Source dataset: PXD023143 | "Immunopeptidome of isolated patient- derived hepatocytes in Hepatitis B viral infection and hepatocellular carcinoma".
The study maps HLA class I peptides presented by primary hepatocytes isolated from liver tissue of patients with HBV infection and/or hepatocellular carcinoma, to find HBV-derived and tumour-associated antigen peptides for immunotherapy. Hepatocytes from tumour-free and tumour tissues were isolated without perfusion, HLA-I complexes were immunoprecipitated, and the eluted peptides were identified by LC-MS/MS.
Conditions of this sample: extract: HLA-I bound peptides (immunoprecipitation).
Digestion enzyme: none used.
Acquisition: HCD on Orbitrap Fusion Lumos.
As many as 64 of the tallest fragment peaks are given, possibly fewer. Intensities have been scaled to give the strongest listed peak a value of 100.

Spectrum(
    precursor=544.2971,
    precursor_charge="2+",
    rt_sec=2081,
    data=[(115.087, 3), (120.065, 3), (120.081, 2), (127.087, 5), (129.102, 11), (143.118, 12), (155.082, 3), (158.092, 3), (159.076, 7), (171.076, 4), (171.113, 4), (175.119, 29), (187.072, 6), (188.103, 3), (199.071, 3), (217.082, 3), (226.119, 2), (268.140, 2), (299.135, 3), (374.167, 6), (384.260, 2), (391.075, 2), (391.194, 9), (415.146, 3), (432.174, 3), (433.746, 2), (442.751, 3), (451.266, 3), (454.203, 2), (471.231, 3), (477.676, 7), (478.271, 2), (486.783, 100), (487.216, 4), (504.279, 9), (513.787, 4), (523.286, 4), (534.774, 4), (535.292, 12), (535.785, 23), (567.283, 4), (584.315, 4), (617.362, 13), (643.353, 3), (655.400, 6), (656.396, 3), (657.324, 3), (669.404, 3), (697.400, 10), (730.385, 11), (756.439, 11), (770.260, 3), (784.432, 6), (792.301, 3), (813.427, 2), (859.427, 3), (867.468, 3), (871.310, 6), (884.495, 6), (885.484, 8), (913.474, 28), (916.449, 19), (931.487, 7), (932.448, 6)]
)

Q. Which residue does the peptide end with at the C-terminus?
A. Residue: arginine (R).

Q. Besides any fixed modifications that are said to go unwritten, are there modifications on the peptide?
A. No modifications to list.

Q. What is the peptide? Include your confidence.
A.
* DAQRLISER (prob. 99%)

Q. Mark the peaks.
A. 175.119 (y1+ +R); 391.194 (y3+ +SE); 504.279 (y4+ +I); 617.362 (y5+ +L); 451.266 (y7++ +QR); 486.783 (y8++ +A); 187.072 (b2+ +DA); 471.231 (b4+ +QR); 584.315 (b5+ +L); 697.400 (b6+ +I); 784.432 (b7+ +S); 913.474 (b8+ +E); 158.092 (y1-NH3+); 374.167 (y3-NH3+); 756.439 (y6-NH3+); 884.495 (y7-NH3+); 442.751 (y7-NH3++); 478.271 (y8-NH3++); 454.203 (b4-NH3+); 567.283 (b5-NH3+); 159.076 (a2+); 669.404 (a6+); 885.484 (a8+); 535.292 (parent-H2O++); 535.785 (parent-NH3++); 199.071 (internal SE-H2O); 217.082 (internal SE)

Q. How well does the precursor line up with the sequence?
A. Expected m/z 544.2964; deviation +1.4 ppm.

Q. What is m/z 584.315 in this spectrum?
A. The peak at m/z 584.315 is assigned to b5+, which represents the first 5 residues (DAQRL), charge 1+.

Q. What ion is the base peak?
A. m/z 486.783 = y8++; the last 8 residues (AQRLISER), charge 2+.

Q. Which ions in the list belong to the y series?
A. y1, y3, y4, y5, y7 and y8.